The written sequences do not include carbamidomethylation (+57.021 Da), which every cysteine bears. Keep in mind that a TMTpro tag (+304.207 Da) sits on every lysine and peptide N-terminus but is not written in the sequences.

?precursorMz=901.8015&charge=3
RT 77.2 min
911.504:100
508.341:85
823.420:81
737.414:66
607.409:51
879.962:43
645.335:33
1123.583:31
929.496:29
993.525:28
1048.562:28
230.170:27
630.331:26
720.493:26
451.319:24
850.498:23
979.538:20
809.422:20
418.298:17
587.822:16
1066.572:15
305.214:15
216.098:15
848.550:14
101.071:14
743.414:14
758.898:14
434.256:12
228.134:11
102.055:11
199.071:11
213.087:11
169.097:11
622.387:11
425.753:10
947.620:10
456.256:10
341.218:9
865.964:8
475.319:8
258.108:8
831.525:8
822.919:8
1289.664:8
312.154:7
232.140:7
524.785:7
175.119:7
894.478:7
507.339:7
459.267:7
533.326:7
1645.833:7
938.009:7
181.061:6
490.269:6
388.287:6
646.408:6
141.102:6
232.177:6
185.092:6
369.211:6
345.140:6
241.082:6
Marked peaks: 101.071 (immonium Q), 102.055 (immonium E), 175.119 (y1), 228.134 (int GGL), 232.140 (y2), 305.214 (intact tag), 345.140 (int SQE), 418.298 (b1), 456.256 (y10 2+), 459.267 (y5), 475.319 (b2), 622.387 (b3), 630.331 (y7), 737.414 (b4), 743.414 (y8), 850.498 (b5), 894.478 (y10-NH3), 911.504 (y10), 979.538 (b6), 1048.562 (b7-H2O), 1066.572 (b7), 1123.583 (y12)
Proposed peptide: LGFDLESVASQEPDPALGNGGLGR (99%)
Mass error: -0.3 ppm
Share of listed intensity explained: 39%
Bond coverage: 14 of 23
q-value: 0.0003
Neutral mass: 2702.383 Da
Stretches of unproven order: V8-E12, P13-D14, P15-A16, G18-N19, G20-L22
Probably mixed in: EVLQREDDLNEIVQLVGK/3 at m/z 902.52, with 451.319 (y1), 508.341 (y2), 533.326 (b2), 607.409 (y3), 646.408 (b3), 720.493 (y4), 848.550 (y5), 947.620 (y6), 1289.664 (b8), 1645.833 (b11)

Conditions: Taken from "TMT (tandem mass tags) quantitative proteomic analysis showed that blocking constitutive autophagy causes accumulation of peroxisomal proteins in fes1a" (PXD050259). The biological source of the sample is Arabidopsis thaliana. Digestion protease: trypsin. Peptides were fragmented with HCD and the spectra were recorded on Q Exactive HF.